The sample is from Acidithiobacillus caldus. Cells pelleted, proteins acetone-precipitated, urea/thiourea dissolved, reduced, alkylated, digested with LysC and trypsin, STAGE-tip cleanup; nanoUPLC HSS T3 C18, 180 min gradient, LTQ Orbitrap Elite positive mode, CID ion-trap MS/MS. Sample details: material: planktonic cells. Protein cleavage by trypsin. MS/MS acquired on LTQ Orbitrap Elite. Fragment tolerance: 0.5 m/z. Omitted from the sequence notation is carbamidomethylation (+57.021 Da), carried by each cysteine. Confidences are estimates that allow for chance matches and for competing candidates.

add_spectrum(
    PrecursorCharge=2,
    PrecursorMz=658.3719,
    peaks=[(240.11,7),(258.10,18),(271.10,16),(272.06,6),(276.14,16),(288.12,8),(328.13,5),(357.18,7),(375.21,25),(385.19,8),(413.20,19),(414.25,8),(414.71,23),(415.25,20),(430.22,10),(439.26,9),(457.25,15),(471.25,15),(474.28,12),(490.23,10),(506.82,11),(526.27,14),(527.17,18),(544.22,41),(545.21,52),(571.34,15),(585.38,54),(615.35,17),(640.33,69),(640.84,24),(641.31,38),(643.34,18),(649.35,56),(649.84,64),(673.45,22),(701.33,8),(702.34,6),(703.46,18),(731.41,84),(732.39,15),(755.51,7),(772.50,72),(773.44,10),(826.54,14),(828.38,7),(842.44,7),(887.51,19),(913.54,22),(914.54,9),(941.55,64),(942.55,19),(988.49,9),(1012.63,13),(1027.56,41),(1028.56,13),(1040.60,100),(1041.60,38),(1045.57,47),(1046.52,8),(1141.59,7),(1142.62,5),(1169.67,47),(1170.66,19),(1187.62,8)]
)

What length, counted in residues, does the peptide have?
12 residues.

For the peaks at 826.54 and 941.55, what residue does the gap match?
Observed 115.01, residue mass 115.03, matched to aspartate (D).

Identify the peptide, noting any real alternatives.
FARDAGLPIVEK (firm)

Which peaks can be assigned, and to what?
y2-H2O: 258.10
y2: 276.14
y3 or b3: 375.21
b8^2+: 414.71
b4: 490.23
b5-NH3: 544.22
y5: 585.38
p-H2O^2+: 649.84
b7: 731.41
b7 iso1: 732.39
y7: 755.51
y8: 826.54
b8: 828.38
a9: 913.54
y9: 941.55
y9 iso1: 942.55
a10: 1012.63
b10: 1040.60
b10 iso1: 1041.60
a11: 1141.59
b11: 1169.67
b11 iso1: 1170.66

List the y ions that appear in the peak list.
y2, y5, y7, y8 and y9.

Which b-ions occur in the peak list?
b4, b7, b8, b10 and b11.

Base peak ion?
m/z 1040.60 is assigned as b10, that is, the first 10 residues (FARDAGLPIV), charge 1+.

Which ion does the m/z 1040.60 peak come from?
m/z: 1040.60 | Ion: b10 | Description: the first 10 residues (FARDAGLPIV), charge 1+